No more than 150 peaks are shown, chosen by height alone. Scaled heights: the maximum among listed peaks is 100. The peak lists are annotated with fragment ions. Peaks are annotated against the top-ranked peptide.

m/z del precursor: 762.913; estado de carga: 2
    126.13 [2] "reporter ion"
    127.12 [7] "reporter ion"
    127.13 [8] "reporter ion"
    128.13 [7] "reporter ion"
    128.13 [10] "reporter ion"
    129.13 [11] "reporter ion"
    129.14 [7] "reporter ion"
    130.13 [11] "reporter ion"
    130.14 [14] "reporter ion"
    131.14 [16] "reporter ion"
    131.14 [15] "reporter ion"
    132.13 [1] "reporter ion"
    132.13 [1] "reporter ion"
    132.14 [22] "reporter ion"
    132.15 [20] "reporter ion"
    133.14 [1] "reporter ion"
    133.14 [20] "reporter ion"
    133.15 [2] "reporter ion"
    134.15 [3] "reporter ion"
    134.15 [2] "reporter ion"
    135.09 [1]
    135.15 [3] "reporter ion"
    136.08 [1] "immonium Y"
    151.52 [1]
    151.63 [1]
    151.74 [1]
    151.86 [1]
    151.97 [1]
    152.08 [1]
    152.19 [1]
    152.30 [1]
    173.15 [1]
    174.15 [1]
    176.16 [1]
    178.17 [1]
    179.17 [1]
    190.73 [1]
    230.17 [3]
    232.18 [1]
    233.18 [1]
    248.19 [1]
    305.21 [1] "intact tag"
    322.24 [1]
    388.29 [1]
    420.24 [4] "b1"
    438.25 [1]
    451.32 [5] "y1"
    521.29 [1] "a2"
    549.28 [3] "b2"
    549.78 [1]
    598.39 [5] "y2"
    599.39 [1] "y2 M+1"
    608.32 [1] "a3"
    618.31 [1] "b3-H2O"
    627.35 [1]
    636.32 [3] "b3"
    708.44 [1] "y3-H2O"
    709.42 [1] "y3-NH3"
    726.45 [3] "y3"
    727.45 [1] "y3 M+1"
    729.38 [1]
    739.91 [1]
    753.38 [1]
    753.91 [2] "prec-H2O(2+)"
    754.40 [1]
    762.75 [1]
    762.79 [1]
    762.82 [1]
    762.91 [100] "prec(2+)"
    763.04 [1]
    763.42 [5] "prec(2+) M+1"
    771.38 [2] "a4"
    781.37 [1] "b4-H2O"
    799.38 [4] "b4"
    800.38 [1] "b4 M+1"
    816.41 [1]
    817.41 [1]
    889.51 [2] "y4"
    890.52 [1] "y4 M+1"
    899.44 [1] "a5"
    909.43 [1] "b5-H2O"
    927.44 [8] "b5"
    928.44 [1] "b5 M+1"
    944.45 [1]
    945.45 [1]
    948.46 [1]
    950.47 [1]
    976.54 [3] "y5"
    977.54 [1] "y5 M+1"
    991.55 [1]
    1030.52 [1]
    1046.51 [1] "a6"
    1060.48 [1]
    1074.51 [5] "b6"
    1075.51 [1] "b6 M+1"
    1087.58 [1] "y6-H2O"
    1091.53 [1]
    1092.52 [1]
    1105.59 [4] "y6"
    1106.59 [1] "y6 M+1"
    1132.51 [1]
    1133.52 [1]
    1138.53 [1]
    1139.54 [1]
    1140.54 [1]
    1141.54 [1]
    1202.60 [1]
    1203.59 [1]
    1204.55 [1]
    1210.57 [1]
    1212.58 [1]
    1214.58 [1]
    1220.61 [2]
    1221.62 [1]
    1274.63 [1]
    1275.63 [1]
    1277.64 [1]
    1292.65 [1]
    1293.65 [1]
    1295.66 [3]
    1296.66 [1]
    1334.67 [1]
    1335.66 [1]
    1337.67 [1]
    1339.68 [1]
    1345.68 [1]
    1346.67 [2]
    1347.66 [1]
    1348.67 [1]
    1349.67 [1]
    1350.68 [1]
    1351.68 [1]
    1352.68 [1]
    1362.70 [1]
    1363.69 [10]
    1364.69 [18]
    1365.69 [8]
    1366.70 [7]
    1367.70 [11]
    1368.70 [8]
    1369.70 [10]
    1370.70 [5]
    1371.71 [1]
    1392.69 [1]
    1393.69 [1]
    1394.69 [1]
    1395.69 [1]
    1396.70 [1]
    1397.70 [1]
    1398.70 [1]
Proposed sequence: [+304.2071]-DESYQFK[+304.2071] (0.99)
Mods: a TMTpro tag on the N-terminus and a TMTpro tag on K7
Chemical formula: C57[13C]14H107N11[15N]4O21
Explained intensity: 74%
Source protein: Protein rogdi homolog (Rogdi, Q3TDK6)
Organism: Mus musculus
Residues whose order the peaks leave open: none

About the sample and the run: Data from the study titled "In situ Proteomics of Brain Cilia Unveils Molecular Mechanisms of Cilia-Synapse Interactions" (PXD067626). The sample is from Mus musculus. Recorded for this sample: extract: streptavidin-enriched biotinylated proteins; fraction: fraction 5. Cleavage enzyme: trypsin. Fragment ions were generated by HCD.